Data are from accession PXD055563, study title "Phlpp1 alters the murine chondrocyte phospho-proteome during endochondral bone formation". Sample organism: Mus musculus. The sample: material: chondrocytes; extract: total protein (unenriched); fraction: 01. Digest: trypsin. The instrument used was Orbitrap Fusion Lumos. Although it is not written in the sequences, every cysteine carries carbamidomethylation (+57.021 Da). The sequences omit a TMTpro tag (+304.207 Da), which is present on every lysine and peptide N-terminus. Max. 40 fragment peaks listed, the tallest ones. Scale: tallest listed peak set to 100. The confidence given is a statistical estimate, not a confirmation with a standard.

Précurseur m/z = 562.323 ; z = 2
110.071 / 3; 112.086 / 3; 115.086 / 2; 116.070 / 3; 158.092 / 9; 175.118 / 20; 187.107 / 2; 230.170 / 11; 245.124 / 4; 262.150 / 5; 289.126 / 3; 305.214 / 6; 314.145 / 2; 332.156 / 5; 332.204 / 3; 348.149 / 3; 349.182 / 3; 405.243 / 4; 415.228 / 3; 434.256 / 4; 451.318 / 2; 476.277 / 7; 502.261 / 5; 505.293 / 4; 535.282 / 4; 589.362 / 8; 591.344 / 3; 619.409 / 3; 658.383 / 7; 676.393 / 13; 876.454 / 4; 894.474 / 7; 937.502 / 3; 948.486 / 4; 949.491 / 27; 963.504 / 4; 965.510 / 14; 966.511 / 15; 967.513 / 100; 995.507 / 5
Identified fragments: imm(R-NH3) at 112.09, y1-NH3+ at 158.09, y1+ at 175.12, y2-NH3+ at 245.12, y2+ at 262.15, intact tag at 305.21, y3-NH3+ at 332.16, y3+ at 349.18, b3+ at 476.28, y5+ at 535.28, b4+ at 589.36, b5-H2O+ at 658.38, b5+ at 676.39
Top candidate: GGGLSVSSR
Estimated confidence: almost certain, 99%
Alternative assignments: -
Chemical formula: C40[13C]7H83N13[15N]2O16; Monoisotopic mass: 1122.6318 Da; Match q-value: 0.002; Species: Homo sapiens